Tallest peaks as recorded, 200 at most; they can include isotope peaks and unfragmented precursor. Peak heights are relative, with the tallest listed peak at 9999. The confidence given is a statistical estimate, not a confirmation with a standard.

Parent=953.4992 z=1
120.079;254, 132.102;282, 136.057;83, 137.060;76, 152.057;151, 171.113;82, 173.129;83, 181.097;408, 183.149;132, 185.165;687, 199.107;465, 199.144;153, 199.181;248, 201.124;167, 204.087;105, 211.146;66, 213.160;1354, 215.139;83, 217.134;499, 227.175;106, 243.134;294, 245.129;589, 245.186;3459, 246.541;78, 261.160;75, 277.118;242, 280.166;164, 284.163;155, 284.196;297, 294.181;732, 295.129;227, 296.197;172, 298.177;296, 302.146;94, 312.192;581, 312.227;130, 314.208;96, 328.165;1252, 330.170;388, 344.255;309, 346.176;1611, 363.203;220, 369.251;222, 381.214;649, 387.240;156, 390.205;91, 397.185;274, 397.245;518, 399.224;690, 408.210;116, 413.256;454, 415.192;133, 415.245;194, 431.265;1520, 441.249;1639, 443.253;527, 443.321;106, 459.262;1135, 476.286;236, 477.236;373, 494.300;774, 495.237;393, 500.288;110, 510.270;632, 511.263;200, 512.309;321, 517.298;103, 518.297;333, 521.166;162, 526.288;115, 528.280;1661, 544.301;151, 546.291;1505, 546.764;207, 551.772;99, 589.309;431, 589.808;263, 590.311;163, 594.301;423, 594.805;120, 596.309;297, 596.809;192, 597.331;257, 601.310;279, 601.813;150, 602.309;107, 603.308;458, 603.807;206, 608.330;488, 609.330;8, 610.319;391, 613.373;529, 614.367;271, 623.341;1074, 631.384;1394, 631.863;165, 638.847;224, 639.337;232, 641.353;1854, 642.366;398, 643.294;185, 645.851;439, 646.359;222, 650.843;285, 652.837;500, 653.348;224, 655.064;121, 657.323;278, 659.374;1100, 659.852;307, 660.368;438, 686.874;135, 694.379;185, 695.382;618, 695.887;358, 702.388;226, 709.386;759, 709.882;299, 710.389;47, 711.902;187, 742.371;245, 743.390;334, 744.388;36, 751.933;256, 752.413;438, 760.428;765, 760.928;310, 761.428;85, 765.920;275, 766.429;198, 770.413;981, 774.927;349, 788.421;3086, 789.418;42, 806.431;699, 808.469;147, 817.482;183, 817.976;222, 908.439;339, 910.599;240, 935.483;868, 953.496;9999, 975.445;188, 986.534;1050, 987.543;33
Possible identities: {"FPTISLEF": "99%"}
PTMs: none
Formula: C47H68N8O13
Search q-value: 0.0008
From protein: Squalene synthase (FDFT1, P37268)
Observed mass: 952.492 Da
Order taken from the database: none
Fragment matches: 295.129 -> y2, 408.210 -> y3, 608.330 -> y5, 806.431 -> y7, 245.129 -> b2, 346.176 -> b3, 459.262 -> b4, 546.291 -> b5, 659.374 -> b6, 788.421 -> b7, 277.118 -> y2-H2O, 390.205 -> y3-H2O, 477.236 -> y4-H2O, 441.249 -> b4-H2O, 528.280 -> b5-H2O, 770.413 -> b7-H2O, 217.134 -> a2, 431.265 -> a4, 518.297 -> a5, 631.384 -> a6, 760.428 -> a7, 935.483 -> prec-H2O, 953.496 -> prec, 294.181 -> PTI-H2O internal, 296.197 -> ISL-H2O internal, 312.192 -> PTI internal, 314.208 -> ISL internal, 399.224 -> PTIS internal, 443.253 -> ISLE internal, 512.309 -> PTISL internal, 641.353 -> PTISLE internal, 120.079 -> immonium F, 609.330 -> y5 isotope, 761.428 -> a7 isotope, 789.418 -> b7 isotope

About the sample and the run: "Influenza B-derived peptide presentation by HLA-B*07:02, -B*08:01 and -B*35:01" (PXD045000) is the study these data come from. The sample material stems from Homo sapiens. The sample: strain: C1R.B*35:01; material: B-lymphoblastoid cells; genotype: transfected with HLA-B*35:01; treatment: uninfected; extract: HLA class I peptides immunopurified with W6/32 antibody; fraction: pool 8. Digestion: none; peptides measured without protease treatment. MS/MS acquired on Q Exactive.